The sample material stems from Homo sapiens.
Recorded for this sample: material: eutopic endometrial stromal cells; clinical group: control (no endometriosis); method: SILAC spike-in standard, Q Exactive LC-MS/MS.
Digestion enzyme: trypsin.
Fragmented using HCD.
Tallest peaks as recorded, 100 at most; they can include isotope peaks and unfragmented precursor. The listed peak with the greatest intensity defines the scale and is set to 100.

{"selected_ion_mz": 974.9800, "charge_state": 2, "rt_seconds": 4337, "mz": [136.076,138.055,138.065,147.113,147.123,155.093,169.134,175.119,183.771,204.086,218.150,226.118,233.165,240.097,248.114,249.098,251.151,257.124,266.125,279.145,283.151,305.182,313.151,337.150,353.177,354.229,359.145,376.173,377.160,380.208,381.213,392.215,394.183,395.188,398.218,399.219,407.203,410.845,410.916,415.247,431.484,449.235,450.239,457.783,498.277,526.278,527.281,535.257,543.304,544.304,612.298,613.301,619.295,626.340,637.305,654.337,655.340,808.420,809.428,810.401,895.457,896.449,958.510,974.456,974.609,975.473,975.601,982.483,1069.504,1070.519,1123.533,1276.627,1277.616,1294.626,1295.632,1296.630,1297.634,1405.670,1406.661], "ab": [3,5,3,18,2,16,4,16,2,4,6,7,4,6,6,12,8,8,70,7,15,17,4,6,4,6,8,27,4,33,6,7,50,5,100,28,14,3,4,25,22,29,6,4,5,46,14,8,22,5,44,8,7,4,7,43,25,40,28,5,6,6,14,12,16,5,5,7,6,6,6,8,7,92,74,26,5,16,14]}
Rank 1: FIHQQPQSSSPVYGSSAK via the M+1 peak
Probability correct: 0.90
Matched intensity: 72% | Protein: Paxillin (PXN, P49023) | Position in protein: 76-93 | Taxon: Homo sapiens | Order not shown by the fragments: F1-H3, P6-Q7
Matched peaks: 136.08 -> imm. Y | 147.11 -> y1 | 218.15 -> y2 | 226.12 -> int QP | 233.17 -> a2 | 251.15 -> int IH | 257.12 -> int QQ | 266.13 -> int HQ | 305.18 -> y3 | 313.15 -> int PQS | 380.21 -> b3-H2O | 381.21 -> b3-H2O isotope | 392.22 -> y4 | 394.18 -> int HQQ | 395.19 -> int HQQ isotope | 398.22 -> b3 | 399.22 -> b3 isotope | 449.24 -> y5 | 450.24 -> y5 isotope | 526.28 -> b4 | 527.28 -> b4 isotope | 535.26 -> y11++ | 612.30 -> y6 | 613.30 -> y6 isotope | 619.30 -> b11++ | 626.34 -> a5 | 637.31 -> b5-NH3 | 654.34 -> b5 | 655.34 -> b5 isotope | 808.42 -> y8 | 809.43 -> y8 isotope | 895.46 -> y9 | 982.48 -> y10 | 1276.63 -> y13-H2O | 1294.63 -> y13 | 1295.63 -> y13 isotope | 1296.63 -> y13 2nd isotope | 1297.63 -> y13 3rd isotope | 1405.67 -> y14-NH3